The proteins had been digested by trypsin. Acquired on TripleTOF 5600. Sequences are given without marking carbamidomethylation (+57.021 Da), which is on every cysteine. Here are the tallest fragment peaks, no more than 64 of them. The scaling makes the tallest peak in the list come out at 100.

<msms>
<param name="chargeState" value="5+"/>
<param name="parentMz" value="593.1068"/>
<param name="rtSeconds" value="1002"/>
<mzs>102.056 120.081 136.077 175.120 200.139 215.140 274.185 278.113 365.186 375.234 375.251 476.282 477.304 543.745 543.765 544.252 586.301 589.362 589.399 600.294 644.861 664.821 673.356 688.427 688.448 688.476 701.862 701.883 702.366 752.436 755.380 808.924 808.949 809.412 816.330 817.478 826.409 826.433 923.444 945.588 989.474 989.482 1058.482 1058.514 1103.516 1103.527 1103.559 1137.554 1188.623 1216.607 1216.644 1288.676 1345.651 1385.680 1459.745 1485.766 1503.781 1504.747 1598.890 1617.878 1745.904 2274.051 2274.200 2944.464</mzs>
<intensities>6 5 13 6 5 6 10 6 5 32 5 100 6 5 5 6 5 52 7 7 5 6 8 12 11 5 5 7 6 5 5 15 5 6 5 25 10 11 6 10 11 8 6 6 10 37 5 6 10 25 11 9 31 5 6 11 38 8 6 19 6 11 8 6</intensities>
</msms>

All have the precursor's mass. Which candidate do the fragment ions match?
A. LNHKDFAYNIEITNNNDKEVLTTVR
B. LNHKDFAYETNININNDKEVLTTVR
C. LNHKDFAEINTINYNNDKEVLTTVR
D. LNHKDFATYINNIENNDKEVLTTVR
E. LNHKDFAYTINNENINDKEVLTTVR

A. The b and y ions that match come to 22 for A, 15 for B, 14 for C, 14 for D and 14 for E.

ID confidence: 0.99
Peak annotations:
- 175.120: y1
- 274.185: y2
- 375.234: y3
- 476.282: y4
- 589.362: y5
- 688.427: y6
- 817.478: y7
- 945.588: y8
- 1288.676: y11
- 701.862: y12++
- 1503.781: y13
- 808.924: y14++
- 1745.904: y15
- 365.186: b3
- 755.380: b6
- 826.409: b7
- 989.482: b8
- 1103.527: b9
- 1216.607: b10
- 1345.651: b11
- 2274.051: b19
- 1137.554: b19++
- 1385.680: y12-NH3
- 1485.766: y13-H2O
- 543.745: b9-NH3++
- 600.294: b10-NH3++
- 664.821: b11-NH3++
- 200.139: a2
- 215.140: int. IT
- 278.113: int. YN
- 102.056: E immonium
- 120.081: F immonium
- 136.077: Y immonium
- 544.252: b9-NH3++ isotope
- 702.366: y12++ isotope